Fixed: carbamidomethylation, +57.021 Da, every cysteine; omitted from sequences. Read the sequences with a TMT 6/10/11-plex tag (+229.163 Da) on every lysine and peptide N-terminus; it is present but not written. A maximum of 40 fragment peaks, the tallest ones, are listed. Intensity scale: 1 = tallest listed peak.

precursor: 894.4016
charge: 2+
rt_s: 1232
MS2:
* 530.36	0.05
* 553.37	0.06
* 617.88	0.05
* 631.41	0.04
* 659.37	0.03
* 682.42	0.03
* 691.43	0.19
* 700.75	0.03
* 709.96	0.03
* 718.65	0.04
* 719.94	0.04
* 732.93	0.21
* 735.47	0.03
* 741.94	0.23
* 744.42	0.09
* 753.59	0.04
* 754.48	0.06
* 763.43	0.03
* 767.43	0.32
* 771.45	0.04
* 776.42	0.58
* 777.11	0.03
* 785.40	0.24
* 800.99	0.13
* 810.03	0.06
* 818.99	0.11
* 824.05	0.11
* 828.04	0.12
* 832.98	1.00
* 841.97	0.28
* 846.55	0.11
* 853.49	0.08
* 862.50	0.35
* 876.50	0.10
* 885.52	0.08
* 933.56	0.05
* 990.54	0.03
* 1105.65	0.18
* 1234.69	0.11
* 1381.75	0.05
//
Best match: YHTSQSGDEM(+15.99)TSLS - 0.99
PTMs: oxidation on M10 | Chemical formula: C70[13C]4H115N18[15N]O30S | Calculated monoisotopic mass: 1786.7882 Da | Matched intensity: 66% | Cleavages seen: 12 of 13 | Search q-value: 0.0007 | Neutral mass: 1786.789 Da | Order taken from the database: Y1-H2
Fragment ions:
b2	530.36
b8 2+	553.37
b9 2+	617.88
b3	631.41
b10 2+	691.43
b4	718.65
b11-H2O 2+	732.93
b11 2+	741.94
b12-H2O 2+	776.42
b12 2+	785.40
b13-H2O 2+	832.98
b13 2+	841.97
b5	846.55
p-H2O 2+	885.52
b6	933.56
b7	990.54
b8	1105.65
b9	1234.69
b10	1381.75

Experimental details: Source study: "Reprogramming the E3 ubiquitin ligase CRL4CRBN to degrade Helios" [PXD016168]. Sample: Homo sapiens. Sample details: run type: fraction series; strain: Jurkat; material: cells; health: T-cell acute lymphoblastic leukemia cell line; time: 4 hours; tmt channels: vehicle (DMSO) x3, ALV1 1 µM, ALV2 1 µM; fraction: 18. The digestion used trypsin. Measured on Orbitrap Fusion Lumos (CID). Fragment m/z values are accurate only to about 0.5.